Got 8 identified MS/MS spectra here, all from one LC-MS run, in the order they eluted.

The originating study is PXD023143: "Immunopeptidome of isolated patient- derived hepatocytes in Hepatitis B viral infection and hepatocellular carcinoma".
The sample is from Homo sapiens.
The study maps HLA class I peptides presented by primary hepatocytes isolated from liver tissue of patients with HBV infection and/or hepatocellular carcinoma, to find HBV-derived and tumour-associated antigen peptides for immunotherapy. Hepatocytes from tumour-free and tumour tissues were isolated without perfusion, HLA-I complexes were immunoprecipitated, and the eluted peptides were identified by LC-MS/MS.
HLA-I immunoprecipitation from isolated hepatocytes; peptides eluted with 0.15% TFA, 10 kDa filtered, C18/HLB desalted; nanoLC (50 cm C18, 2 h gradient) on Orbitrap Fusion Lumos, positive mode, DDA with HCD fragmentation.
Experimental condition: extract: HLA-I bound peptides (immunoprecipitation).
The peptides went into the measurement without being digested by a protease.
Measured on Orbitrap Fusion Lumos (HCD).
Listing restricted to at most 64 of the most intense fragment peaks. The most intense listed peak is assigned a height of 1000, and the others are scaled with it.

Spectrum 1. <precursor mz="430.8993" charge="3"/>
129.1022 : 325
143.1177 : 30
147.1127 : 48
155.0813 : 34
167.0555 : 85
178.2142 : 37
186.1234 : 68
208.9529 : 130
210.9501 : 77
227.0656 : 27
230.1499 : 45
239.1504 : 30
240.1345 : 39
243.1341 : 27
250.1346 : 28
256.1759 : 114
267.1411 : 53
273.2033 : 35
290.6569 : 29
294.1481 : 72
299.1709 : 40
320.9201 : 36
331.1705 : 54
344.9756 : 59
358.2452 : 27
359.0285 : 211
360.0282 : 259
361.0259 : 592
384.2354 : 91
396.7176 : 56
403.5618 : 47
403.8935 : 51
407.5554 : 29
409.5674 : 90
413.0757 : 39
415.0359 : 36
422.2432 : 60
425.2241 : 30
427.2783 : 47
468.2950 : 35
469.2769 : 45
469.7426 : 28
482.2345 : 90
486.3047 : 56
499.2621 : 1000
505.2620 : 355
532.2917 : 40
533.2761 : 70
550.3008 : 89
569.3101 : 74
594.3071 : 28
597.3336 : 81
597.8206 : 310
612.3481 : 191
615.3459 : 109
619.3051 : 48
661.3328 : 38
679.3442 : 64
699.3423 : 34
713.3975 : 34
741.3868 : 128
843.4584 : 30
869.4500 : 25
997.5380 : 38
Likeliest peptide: RVQDLEQKM(+15.99)K, secure
Error: -0.1 ppm
Source protein: Signal transducer and activator of transcription 3 (STAT3, P40763)
Organism: Homo sapiens
Precursor neutral mass: 1289.676 Da
Order not fixed by the main ion series: R1-V2
Peak identities:
mz,ion
499.2621,b4+
129.1022,y1-H2O+
612.3481,b5+
741.3868,b6+
256.1759,b2+
615.3459,y5-CH4SO+
384.2354,b3+
409.5674,precursor-CH4SO+++
482.2345,b4-NH3+
550.3008,y4+
294.1481,y2+
533.2761,y4-NH3+
679.3442,y5+
422.2432,y3+
396.7176,y6++
486.3047,y4-CH4SO+
331.1705,y5-H2O++
267.1411,y4-NH3++
147.1127,y1+
230.1499,y2-CH4SO+
532.2917,y4-H2O+
661.3328,y5-H2O+
997.5380,b8+
713.3975,a6+
425.2241,precursor-NH3+++
239.1504,b2-NH3+
843.4584,y7-CH4SO+
250.1346,b4++
358.2452,y3-CH4SO+
869.4500,b7+

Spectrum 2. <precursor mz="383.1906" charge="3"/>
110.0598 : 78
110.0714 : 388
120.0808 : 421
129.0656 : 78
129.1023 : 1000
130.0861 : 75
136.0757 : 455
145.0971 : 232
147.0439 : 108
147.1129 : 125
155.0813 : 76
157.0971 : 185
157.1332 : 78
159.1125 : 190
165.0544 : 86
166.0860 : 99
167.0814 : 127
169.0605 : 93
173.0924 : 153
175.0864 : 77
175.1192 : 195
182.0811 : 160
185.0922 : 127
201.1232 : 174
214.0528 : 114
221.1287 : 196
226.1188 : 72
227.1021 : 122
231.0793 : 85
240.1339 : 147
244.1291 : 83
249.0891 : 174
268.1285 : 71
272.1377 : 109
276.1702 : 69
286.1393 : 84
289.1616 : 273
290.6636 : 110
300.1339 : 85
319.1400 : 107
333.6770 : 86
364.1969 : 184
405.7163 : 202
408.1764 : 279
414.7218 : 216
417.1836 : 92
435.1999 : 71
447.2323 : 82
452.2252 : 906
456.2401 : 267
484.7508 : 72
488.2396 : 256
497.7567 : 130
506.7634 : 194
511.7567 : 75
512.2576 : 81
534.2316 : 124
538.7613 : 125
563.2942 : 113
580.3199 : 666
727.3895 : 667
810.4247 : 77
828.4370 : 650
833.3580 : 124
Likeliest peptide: ATM(+15.99)TFKYNR, secure
Error: +0.7 ppm
Source protein: Apolipoprotein B-100 (APOB, P04114)
Organism: Homo sapiens
Precursor neutral mass: 1146.550 Da
Order not fixed by the main ion series: none
Peak identities:
mz,ion
452.2252,y3+
727.3895,y5+
580.3199,y4+
828.4370,y6+
136.0757,imm(Y)
120.0808,imm(F)
289.1616,y2+
456.2401,y7-CH4SO++
488.2396,y7++
145.0971,a2+
414.7218,y6++
405.7163,y6-H2O++
175.1192,y1+
506.7634,y8-CH4SO++
364.1969,y5++
249.0891,internal TM(+15.99)
173.0924,b2+
538.7613,y8++
563.2942,y4-NH3+
290.6636,y4++
272.1377,y2-NH3+
231.0793,internal TM(+15.99)-H2O
810.4247,y6-H2O+
155.0813,b2-H2O+
435.1999,y3-NH3+
276.1702,internal FK

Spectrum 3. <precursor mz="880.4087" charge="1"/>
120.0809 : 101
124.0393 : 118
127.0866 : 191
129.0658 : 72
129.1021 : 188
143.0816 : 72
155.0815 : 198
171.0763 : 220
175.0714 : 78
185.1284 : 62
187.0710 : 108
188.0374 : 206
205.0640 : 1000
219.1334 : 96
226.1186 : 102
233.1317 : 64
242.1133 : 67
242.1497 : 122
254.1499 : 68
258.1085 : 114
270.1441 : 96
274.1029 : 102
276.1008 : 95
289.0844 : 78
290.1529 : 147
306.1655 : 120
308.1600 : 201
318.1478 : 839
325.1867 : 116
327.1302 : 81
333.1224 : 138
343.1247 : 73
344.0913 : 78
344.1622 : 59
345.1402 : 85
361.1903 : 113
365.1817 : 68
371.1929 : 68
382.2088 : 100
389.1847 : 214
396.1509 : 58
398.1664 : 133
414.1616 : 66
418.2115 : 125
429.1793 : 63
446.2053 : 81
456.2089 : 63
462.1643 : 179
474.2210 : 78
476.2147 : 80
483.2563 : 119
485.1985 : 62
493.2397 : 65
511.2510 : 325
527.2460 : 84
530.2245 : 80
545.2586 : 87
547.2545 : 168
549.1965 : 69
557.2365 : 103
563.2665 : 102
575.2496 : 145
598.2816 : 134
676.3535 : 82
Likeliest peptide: GM(+15.99)IAGESSL, secure
Error: +0.7 ppm
Precursor neutral mass: 879.401 Da
Order not fixed by the main ion series: G1-M2, S8-L9
Peak identities:
mz,ion
205.0640,b2+
318.1478,b3+
511.2510,b6-CH4SO+
389.1847,b4+
547.2545,a6+
290.1529,a3+
575.2496,b6+
598.2816,b7-CH4SO+
418.2115,a5+
242.1497,internal IAG
306.1655,y3+
325.1867,b4-CH4SO+
258.1085,internal AGE
361.1903,a4+
557.2365,b6-H2O+
563.2665,y6+
274.1029,internal GES
382.2088,b5-CH4SO+
219.1334,y2+
545.2586,y6-H2O+
345.1402,internal AGES
676.3535,y7+
446.2053,b5+
474.2210,y5-H2O+
371.1929,internal IAGE
254.1499,b3-CH4SO+

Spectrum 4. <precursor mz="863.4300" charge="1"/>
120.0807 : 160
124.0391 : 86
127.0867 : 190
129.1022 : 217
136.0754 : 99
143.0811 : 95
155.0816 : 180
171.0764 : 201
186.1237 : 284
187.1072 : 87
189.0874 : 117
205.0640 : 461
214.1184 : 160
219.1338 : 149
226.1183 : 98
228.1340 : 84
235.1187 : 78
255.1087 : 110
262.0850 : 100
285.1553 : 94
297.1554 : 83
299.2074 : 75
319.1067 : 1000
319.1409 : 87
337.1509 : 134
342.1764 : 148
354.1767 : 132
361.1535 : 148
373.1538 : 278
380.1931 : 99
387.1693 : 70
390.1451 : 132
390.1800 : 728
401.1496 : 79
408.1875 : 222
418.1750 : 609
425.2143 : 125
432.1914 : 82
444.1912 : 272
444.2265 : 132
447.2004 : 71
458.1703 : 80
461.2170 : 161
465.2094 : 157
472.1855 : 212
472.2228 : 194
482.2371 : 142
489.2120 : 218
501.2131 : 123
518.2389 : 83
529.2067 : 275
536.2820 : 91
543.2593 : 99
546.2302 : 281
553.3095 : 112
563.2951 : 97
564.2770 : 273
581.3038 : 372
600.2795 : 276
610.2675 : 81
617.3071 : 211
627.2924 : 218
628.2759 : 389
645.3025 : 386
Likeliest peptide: GM(+15.99)NVAGVSL, secure
Error: +1.0 ppm
Source protein: L-lactate dehydrogenase A chain (LDHA, P00338)
Organism: Homo sapiens
Precursor neutral mass: 862.423 Da
Order not fixed by the main ion series: G1-M2, S8-L9
Peak identities:
mz,ion
319.1067,b3+
390.1800,a4+
418.1750,b4+
205.0640,b2+
628.2759,b7-NH3+
645.3025,b7+
581.3038,b7-CH4SO+
546.2302,b6+
529.2067,b6-NH3+
489.2120,b5+
627.2924,b7-H2O+
472.1855,b5-NH3+
617.3071,a7+
461.2170,a5+
219.1338,y2+
342.1764,internal NVAG
361.1535,internal M(+15.99)NV
482.2371,b6-CH4SO+
354.1767,b4-CH4SO+
425.2143,b5-CH4SO+
255.1087,b3-CH4SO+
285.1553,internal NVA
228.1340,internal VAG
518.2389,a6+
432.1914,internal M(+15.99)NVA
401.1496,b4-NH3+

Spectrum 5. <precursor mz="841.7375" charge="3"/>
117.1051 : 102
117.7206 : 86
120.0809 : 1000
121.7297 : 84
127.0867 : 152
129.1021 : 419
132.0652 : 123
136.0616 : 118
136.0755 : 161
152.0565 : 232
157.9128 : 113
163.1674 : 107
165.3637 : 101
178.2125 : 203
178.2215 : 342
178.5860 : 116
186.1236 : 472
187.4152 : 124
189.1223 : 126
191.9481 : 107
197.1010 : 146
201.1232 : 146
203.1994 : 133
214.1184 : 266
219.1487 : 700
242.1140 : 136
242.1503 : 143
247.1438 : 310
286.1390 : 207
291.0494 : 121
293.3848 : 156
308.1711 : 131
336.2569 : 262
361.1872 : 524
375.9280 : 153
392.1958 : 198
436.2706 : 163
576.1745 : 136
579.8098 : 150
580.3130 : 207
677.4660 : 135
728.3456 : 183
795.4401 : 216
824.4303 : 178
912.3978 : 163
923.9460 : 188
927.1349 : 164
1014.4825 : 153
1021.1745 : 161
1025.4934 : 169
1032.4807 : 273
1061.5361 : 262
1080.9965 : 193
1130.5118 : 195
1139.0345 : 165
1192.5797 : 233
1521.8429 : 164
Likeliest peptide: FVNVNDQTNEGIMHESKPFFAV, probable
Error: +0.3 ppm
Source protein: Carbamoyl-phosphate synthase [ammonia], mitochondrial (CPS1, P31327)
Organism: Homo sapiens
Precursor neutral mass: 2522.191 Da
Order not fixed by the main ion series: F1-V2, V4-N9, E10-I12, H14-E15, S16-K17, P18-F20, A21-V22
Peak identities:
mz,ion
120.0809,imm(F)
219.1487,a2+
361.1872,b3+
247.1438,b2+
1032.4807,b9+
1061.5361,y9+
1192.5797,y10+
795.4401,y7+
580.3130,y5+
392.1958,internal PFF
1130.5118,y20-NH3++
1139.0345,y20++
189.1223,y2+

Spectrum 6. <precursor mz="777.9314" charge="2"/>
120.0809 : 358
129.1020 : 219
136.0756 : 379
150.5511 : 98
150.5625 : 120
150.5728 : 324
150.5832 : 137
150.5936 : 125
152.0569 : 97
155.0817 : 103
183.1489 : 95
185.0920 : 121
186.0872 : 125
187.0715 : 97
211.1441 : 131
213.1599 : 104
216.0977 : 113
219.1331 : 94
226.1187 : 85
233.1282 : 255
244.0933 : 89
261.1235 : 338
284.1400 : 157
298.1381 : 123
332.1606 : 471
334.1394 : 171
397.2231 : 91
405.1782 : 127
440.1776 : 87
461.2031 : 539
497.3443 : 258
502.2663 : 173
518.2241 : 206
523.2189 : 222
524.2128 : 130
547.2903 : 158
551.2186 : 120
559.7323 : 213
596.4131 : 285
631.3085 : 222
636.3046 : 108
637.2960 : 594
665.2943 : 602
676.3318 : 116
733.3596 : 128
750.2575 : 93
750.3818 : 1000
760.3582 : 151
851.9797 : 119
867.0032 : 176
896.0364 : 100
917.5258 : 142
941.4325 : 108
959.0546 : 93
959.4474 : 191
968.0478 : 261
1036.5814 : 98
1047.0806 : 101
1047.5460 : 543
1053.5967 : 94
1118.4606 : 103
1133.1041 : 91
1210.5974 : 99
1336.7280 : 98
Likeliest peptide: GKVLVVPTDGSPWLS, probable
Error: +1.9 ppm
Source protein: UDP-glucuronosyltransferase 1A4 (UGT1A4, P22310)
Organism: Homo sapiens
Precursor neutral mass: 1553.848 Da
Order not fixed by the main ion series: G1-V5, P7-S11, P12-W13, L14-S15
Peak identities:
mz,ion
596.4131,b6+
497.3443,b5+
959.4474,y9+
502.2663,y4+
941.4325,y9-H2O+
1336.7280,b13+
1053.5967,b11+
219.1331,y2+

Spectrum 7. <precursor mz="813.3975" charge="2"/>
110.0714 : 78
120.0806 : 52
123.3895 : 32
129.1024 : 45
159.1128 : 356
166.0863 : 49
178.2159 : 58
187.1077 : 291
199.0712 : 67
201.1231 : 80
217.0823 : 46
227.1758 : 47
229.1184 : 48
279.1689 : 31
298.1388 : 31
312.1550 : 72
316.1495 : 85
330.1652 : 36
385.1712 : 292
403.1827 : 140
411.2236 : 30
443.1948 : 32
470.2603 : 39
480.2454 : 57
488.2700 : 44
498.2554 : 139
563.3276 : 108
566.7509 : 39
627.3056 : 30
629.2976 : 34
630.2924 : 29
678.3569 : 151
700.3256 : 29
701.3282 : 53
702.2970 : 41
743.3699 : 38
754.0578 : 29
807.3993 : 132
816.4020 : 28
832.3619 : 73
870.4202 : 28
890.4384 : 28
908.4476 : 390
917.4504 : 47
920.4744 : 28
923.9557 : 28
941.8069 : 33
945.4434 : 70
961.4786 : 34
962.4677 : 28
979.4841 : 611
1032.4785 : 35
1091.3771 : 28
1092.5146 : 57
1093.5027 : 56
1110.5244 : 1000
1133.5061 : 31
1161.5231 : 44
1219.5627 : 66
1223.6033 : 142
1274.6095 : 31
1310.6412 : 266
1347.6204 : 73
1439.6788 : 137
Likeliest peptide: SVESIMATEDRQLF, secure
Error: +2.3 ppm
Source protein: Carbamoyl-phosphate synthase [ammonia], mitochondrial (CPS1, P31327)
Organism: Homo sapiens
Precursor neutral mass: 1624.780 Da
Order not fixed by the main ion series: S1-V2
Peak identities:
mz,ion
1110.5244,y9+
979.4841,y8+
908.4476,y7+
159.1128,a2+
385.1712,b4-H2O+
187.1077,b2+
1310.6412,y11+
678.3569,y5+
1223.6033,y10+
403.1827,b4+
498.2554,b5-H2O+
1439.6788,y12+
807.3993,y6+
563.3276,y4+
316.1495,b3+
201.1231,internal SI
1347.6204,b12+
312.1550,internal ESI-H2O
199.0712,internal ES-H2O
1219.5627,b11+
1092.5146,y9-H2O+
1093.5027,y9-NH3+
120.0806,imm(F)
166.0863,y1+
229.1184,internal VE
217.0823,internal ES
330.1652,internal ESI
629.2976,b6-H2O+
961.4786,y8-H2O+
279.1689,y2+
298.1388,b3-H2O+
890.4384,y7-H2O+

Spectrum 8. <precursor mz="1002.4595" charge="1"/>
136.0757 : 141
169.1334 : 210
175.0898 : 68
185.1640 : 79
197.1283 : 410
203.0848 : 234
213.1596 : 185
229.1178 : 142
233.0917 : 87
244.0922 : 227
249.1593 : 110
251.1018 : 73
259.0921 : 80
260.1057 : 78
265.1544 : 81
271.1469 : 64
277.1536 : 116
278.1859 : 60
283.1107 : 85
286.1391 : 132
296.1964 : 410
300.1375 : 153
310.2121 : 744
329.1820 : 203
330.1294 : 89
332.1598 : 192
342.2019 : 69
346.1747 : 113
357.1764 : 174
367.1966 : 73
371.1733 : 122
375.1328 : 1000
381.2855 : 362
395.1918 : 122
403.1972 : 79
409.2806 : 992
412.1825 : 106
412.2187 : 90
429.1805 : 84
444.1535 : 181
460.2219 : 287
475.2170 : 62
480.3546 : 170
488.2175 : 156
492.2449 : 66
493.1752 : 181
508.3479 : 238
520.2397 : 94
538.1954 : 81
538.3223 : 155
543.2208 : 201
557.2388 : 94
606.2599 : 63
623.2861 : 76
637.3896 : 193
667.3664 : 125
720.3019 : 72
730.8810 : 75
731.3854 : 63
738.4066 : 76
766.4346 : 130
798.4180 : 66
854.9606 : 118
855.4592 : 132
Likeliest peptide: MAGDIYSVF, secure
Error: -0.6 ppm
Source protein: Perilipin-2 (PLIN2, Q99541)
Organism: Homo sapiens
Precursor neutral mass: 1001.452 Da
Order not fixed by the main ion series: M1-A2, Y6-S7, V8-F9
Peak identities:
mz,ion
375.1328,b4+
460.2219,a5+
203.0848,b2+
488.2175,b5+
136.0757,imm(Y)
265.1544,y2+
260.1057,b3+
720.3019,b7-H2O+
175.0898,a2+